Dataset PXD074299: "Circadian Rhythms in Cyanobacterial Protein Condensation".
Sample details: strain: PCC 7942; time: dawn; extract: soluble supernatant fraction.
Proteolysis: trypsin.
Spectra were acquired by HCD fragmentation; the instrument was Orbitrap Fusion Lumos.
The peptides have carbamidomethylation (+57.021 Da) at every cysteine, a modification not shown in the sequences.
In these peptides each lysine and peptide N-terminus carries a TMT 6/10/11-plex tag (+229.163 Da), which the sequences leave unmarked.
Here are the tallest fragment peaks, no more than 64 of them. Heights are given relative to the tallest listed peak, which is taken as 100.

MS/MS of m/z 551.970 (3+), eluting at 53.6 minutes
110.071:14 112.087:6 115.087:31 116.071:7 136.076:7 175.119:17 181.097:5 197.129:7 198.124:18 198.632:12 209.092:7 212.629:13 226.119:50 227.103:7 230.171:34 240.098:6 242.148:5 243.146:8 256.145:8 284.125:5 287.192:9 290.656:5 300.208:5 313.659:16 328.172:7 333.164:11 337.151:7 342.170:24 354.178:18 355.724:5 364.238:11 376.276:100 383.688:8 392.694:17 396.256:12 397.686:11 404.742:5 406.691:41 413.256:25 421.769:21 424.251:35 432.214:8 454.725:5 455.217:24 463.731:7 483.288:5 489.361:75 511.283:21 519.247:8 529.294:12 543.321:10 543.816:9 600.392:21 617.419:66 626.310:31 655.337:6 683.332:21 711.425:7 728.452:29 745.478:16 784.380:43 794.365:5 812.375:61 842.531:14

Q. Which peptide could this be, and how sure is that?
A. GHSN[Deamidated]GEPQQIK
Match probability: 99%

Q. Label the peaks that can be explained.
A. {"imm H": 110.071, "int(PQ-CO)": 198.124, "int(EP-H2O)": 209.092, "b2²⁺": 212.629, "int(PQ)": 226.119, "int(EP)": 227.103, "tag ion": 230.171, "int(QI)": 242.148, "b3²⁺": 256.145, "int(GEP)": 284.125, "b1": 287.192, "b4²⁺": 313.659, "b5-H2O²⁺": 333.164, "b5²⁺": 342.170, "int(PQQ)": 354.178, "y1": 376.276, "a2": 396.256, "b6-H2O²⁺": 397.686, "b6²⁺": 406.691, "y5-NH3²⁺": 413.256, "y5²⁺": 421.769, "b2": 424.251, "b7²⁺": 455.217, "a3": 483.288, "y2": 489.361, "b3": 511.283, "b8²⁺": 519.247, "y3-NH3": 600.392, "y3": 617.419, "b4": 626.310, "a5": 655.337, "b5": 683.332, "y4-NH3": 728.452, "y4": 745.478, "a6": 784.380, "b6-H2O": 794.365, "b6": 812.375, "y5": 842.531}

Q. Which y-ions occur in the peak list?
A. y1, y2, y3, y4 and y5.